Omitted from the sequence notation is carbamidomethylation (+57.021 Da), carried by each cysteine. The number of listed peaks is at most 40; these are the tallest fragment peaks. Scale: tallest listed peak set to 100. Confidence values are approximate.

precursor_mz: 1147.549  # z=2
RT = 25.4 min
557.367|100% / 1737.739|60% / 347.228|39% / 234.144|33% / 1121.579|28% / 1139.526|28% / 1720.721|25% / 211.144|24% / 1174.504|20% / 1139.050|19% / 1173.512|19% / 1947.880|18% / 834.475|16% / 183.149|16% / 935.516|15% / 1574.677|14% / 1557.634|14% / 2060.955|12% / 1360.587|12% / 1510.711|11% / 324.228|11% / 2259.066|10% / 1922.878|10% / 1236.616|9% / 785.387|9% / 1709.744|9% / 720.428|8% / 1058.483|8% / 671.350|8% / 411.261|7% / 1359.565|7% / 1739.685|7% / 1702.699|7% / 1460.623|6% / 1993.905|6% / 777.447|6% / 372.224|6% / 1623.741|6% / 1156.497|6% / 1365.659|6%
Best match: KATAGQNNGSEDGETGGYPIISK (confidence 0.99)
Modified residues: none
Calculated monoisotopic mass: 2293.0822 Da
Bond coverage: 14 of 22
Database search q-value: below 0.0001
Source protein: choline-phosphate cytidylyltransferase (SMACR_06307, A0A8S8ZWH1)
Organism: Sordaria macrospora
Order not fixed by the main ion series: K1-T3, G5-N7, G9-S10, G13-E14, P19-I20, S22-K23
Assigned peaks:
557.367|100% = y5 / 1737.739|60% = b18 / 347.228|39% = y3 / 234.144|33% = y2 / 1121.579|28% = y11 / 1139.526|28% = ? / 1720.721|25% = b18-NH3 / 211.144|24% = int PI / 1174.504|20% = ? / 1139.050|19% = p-NH3 2+ / 1173.512|19% = b12 / 1947.880|18% = b20 / 834.475|16% = y8 / 183.149|16% = int PI-CO / 935.516|15% = y9 / 1574.677|14% = b17 / 1557.634|14% = b17-NH3 / 2060.955|12% = b21 / 1360.587|12% = ? / 1510.711|11% = ? / 324.228|11% = int PII / 2259.066|10% = ? / 1922.878|10% = y19 / 1236.616|9% = y12 / 785.387|9% = b8 / 1709.744|9% = a18 / 720.428|8% = y6 / 1058.483|8% = b11 / 671.350|8% = b7 / 411.261|7% = int PIIS / 1359.565|7% = b14 / 1739.685|7% = ? / 1702.699|7% = ? / 1460.623|6% = b15 / 1993.905|6% = y20 / 777.447|6% = y7 / 372.224|6% = b4 / 1623.741|6% = y16 / 1156.497|6% = b12-NH3 / 1365.659|6% = y13

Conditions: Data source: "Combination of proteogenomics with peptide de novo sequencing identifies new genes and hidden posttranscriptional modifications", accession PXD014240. The sample was taken from Sordaria macrospora. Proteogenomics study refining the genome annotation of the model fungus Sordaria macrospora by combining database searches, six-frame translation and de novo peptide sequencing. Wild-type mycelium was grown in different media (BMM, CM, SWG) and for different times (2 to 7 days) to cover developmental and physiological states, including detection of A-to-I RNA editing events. Experimental condition: strain: R19027 (wild type); genotype: wild type; genome: PRJNA391581; material: mycelium; time: 7 days; medium: BMM liquid medium; method: trypsin digestion, pH 8. The enzyme used for digestion was trypsin.